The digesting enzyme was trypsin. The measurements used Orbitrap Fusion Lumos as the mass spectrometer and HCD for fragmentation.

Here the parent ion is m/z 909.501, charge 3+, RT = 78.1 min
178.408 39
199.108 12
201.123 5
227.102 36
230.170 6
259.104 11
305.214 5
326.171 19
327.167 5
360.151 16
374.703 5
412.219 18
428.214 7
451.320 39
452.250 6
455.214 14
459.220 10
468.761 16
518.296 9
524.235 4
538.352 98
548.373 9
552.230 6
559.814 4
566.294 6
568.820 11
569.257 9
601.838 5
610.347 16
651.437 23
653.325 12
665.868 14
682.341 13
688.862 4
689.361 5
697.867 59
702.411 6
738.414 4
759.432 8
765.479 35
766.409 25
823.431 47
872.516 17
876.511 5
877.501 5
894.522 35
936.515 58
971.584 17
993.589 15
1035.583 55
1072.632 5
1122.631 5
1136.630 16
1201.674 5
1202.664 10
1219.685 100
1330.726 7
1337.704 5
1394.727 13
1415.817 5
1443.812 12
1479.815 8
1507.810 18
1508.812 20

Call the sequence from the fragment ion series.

The precursor m/z of 909.501 at charge 3+ translates to a neutral mass of 2725.481 Da.

y series (read from the C-terminus; start 19.018, water plus a proton):
y1 451.320: +432.302 = K(+304.21)
y2 538.352: +87.032 = S
y3 651.437: +113.085 = L/I
y4 765.479: +114.042 = N
y5 894.522: +129.043 = E
y6 993.589: +99.067 = V
y7 1122.631: +129.042 = E
y8 1219.685: +97.054 = P
Last y ion to MH+: 1506.80 = a gap that this step does not resolve

b series, read from the N-terminus, beginning at a proton (1.007):
b1 452.250: +451.243 = M(+15.99) with the terminal +304.21
b2 566.294: +114.044 = N
b3 653.325: +87.031 = S
b4 766.409: +113.084 = L/I
b5 823.431: +57.022 = G
b6 936.515: +113.084 = L/I
b7 1035.583: +99.068 = V
b8 1136.630: +101.047 = T
b10 1337.704: +201.074 = a gap consistent with N + S
b11 1394.727: +57.023 = G
b12 1507.810: +113.083 = L/I

These steps get as far as [TMTpro]-M[Oxidation]NSLGLVT{201.074}GLPEVENLSK[TMTpro], leaving the gaps open. Mass does not tell L from I, so L stands for either.

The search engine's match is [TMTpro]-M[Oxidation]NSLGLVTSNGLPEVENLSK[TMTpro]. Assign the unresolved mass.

The gap of 201.074 is SN, calculated 201.075.
Calculated mass 2725.482 Da; observed 2725.481 Da.

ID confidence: very strong, 99%
Ions assigned:
mz,ion
1219.69,y8
538.35,y2
936.52,b6
1035.58,b7
823.43,b5
451.32,y1
227.10,internal-PE
894.52,y5
765.48,y4
766.41,b4
651.44,y3
1508.81,b12+i
326.17,internal-PEV
1507.81,b12
872.52,b6-CH4SO
971.58,b7-CH4SO
360.15,internal-TSNG
610.35,y8²⁺
1136.63,b8
993.59,y6
455.21,internal-PEVE
1394.73,b11
682.34,internal-PEVENL
1443.81,b12-CH4SO
653.33,b3
199.11,internal-PE-CO
259.10,internal-SNG
1202.66,y8-NH3
569.26,internal-PEVEN
759.43,b5-CH4SO
1479.82,a12
1330.73,b11-CH4SO
452.25,b1
702.41,b4-CH4SO
566.29,b2
201.12,internal-SL
1122.63,y7
1072.63,b8-CH4SO
305.21,intact tag
876.51,y5-H2O
1201.67,y8-H2O
877.50,y5-NH3
1337.70,b10
601.84,y8-NH3²⁺
738.41,a4